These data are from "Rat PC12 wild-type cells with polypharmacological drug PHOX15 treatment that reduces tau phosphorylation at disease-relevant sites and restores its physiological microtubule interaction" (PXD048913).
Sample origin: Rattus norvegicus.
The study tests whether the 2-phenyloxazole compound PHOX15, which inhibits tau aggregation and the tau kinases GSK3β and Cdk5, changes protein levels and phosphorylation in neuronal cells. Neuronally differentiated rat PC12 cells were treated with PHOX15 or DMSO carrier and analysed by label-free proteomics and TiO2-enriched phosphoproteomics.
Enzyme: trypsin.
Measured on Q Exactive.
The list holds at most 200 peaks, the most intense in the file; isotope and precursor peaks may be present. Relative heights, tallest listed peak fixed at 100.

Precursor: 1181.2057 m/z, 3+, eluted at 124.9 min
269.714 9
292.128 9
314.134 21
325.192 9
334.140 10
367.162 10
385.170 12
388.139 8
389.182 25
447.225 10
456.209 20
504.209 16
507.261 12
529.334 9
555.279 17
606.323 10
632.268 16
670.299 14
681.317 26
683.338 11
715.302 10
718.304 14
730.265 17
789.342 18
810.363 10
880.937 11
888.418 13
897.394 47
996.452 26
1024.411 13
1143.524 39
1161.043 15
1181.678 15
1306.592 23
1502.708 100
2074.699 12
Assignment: AFDPDTAAVQPYQDQTYQPVYFVSESFNDAK
Conf.: probable, 90%
Mods: none; Formula: C161H225N37O54; Mass error: -1.3 ppm; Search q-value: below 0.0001; Source protein: Tyrosine 3-monooxygenase (Th, P04177); Residues: 412-442; Stretches of unproven order: A1-D3, P4-A7, Q10-Q18, P19-V20, S26-F27, N28-K31
Fragment matches:
292.128	int. YQ
314.134	int. PDT
334.140	b3
385.170	int. PDTA
389.182	int. QPY
447.225	y4
456.209	int. PDTAA
504.209	int. PYQD
507.261	int. PVYF
555.279	int. PDTAAV
632.268	int. PYQDQ
681.317	y6
718.304	b7
789.342	b8
810.363	y7
888.418	b9
897.394	y8
996.452	y9
1143.524	y10
1306.592	y11
1502.708	y13